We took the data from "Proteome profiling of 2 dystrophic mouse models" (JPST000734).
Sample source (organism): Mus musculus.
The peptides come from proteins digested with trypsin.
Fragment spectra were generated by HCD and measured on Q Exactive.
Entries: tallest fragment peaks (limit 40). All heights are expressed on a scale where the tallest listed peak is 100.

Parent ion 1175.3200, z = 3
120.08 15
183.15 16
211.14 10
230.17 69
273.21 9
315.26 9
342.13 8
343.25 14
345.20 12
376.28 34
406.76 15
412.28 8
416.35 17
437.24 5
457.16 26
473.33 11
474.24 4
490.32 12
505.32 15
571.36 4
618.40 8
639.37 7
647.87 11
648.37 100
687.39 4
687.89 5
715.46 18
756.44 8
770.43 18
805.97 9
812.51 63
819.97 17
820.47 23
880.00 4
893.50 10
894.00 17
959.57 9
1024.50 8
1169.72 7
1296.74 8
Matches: {"[TMT6plex]-LFGFK[TMT6plex]EDPFVFIPEDDPLFPPIEK[TMT6plex]": "99%"}
Mods: a TMT 6/10/11-plex tag on the N-terminus, a TMT 6/10/11-plex tag on K5 and a TMT 6/10/11-plex tag on K24
Elemental formula: C164[13C]12H258N29[15N]3O43
Calculated mass: 3522.9299 Da
Intensity explained: 82%
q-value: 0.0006
Order not fixed by the main ion series: G3-D7, P8-F9, I12-D16, P17-L18
Fragment matches: b7^2+ (648.37); tag ion (230.17); y5 (812.51); y1 (376.28); internal-PEDD (457.16); b10^2+ isotope (820.47); b9^2+ (770.43); y4 (715.46); b10^2+ (819.97); b11^2+ isotope (894.00); internal-IP-28 (183.15); imm F (120.08); y2 (505.32); y5^2+ (406.76); b1 (343.25); b2 (490.32); b11^2+ (893.50); internal-IP (211.14); y6 (959.57); a1 (315.26); internal-EDP (342.13); y3 (618.40); y8 (1169.72); b7-18^2+ (639.37); internal-PPIE (437.24); b8-18^2+ (687.89)